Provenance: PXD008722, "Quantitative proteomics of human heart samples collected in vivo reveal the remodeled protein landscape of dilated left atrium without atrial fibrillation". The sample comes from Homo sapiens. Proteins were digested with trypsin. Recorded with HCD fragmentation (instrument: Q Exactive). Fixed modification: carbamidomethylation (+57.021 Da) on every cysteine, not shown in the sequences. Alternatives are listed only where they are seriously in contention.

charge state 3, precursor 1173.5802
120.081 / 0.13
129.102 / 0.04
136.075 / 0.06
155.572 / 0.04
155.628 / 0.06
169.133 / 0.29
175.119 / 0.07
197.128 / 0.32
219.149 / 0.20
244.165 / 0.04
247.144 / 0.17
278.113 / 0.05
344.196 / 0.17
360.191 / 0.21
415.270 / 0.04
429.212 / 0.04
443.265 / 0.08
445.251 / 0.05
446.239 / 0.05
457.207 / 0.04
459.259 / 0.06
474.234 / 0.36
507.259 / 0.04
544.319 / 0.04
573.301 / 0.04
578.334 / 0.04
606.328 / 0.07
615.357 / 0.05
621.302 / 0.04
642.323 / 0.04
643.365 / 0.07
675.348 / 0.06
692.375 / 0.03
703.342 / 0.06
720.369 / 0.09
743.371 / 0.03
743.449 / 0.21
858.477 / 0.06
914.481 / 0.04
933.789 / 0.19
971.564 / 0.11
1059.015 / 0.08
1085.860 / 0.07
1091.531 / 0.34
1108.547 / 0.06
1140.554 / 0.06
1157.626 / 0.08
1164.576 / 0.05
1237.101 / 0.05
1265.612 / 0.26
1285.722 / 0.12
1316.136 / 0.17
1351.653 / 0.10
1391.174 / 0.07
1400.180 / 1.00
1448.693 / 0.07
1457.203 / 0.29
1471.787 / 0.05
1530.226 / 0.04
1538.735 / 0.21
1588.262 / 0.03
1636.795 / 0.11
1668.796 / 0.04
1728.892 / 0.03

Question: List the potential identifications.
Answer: VFPVYNPATGEQVCEVQEADKADIDKAVQAAR
Est. probability: 99%
Other possibilities: nothing close

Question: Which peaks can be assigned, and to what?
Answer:
* 1400.180 = y26++
* 474.234 = int(PVYN)
* 1091.531 = y30+++
* 197.128 = int(PV)
* 169.133 = int(PV-CO)
* 1457.203 = y27++
* 1265.612 = y23++
* 1538.735 = y28++
* 743.449 = y7+
* 360.191 = int(PVY)
* 219.149 = a2+
* 344.196 = b3+
* 1316.136 = y24++
* 247.144 = b2+
* 120.081 = imm(F)
* 1285.722 = y12+
* 1636.795 = y30++
* 971.564 = y9+
* 1351.653 = y25++
* 720.369 = b6+
* 1059.015 = y19++
* 1157.626 = y11+
* 443.265 = b4+
* 643.365 = y12++
* 606.328 = b5+
* 1391.174 = y26-H2O++
* 1448.693 = y27-NH3++
* 175.119 = y1+
* 136.075 = imm(Y)
* 1108.547 = y20++
* 703.342 = b6-NH3+
* 858.477 = y8+
* 1140.554 = y31+++
* 278.113 = int(YN)
* 615.357 = y6+
* 445.251 = y4+
* 1471.787 = y14+
* 1237.101 = y22++
* 578.334 = a5+
* 507.259 = int(FPVY)
* 544.319 = y5+
* 415.270 = a4+
* 1530.226 = y28-NH3++
* 914.481 = y17++
* 642.323 = int(PVYNPA)
* 1588.262 = y29++
* 692.375 = a6+
* 1728.892 = y16+